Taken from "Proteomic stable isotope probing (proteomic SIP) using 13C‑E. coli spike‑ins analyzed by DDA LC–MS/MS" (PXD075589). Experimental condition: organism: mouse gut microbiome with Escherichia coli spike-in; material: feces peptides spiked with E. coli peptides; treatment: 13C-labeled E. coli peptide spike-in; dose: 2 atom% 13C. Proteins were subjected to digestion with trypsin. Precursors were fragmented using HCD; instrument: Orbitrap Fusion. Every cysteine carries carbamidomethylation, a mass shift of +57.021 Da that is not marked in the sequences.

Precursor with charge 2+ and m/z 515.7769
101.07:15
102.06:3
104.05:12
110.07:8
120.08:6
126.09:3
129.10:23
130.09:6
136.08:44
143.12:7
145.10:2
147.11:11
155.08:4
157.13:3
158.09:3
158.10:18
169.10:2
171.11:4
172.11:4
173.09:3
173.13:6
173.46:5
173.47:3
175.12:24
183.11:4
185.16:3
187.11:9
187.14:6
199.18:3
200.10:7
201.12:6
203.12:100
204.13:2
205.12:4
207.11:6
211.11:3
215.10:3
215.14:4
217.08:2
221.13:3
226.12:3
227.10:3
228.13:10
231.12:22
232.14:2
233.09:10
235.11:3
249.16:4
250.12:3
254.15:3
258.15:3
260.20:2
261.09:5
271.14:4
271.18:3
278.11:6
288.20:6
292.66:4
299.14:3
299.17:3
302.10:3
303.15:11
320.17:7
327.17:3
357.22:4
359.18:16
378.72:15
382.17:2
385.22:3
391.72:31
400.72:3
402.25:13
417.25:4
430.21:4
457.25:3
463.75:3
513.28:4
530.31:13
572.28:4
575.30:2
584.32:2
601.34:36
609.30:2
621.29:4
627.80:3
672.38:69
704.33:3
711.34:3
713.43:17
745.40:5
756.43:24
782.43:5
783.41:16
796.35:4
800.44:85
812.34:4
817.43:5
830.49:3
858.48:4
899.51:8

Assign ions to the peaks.
mz,ion
175.12,y1 +R
288.20,y2 +L
402.25,y3 +N
530.31,y4 +Q
601.34,y5 +A
672.38,y6 +A
800.44,y7 +Q
400.72,y7^2
899.51,y8 +V
231.12,b2 +MV
359.18,b3 +Q
430.21,b4 +A
158.09,y1-NH3
271.18,y2-NH3
385.22,y3-NH3
513.28,y4-NH3
584.32,y5-NH3
292.66,y5-NH3^2
783.41,y7-NH3
203.12,a2
172.11,int. QA-CO
200.10,int. QA
228.13,int. VQ
271.14,int. QAA
299.17,int. VQA
101.07,imm. Q
104.05,imm. M

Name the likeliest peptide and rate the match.
MVQAAQNLR (very high, 99%)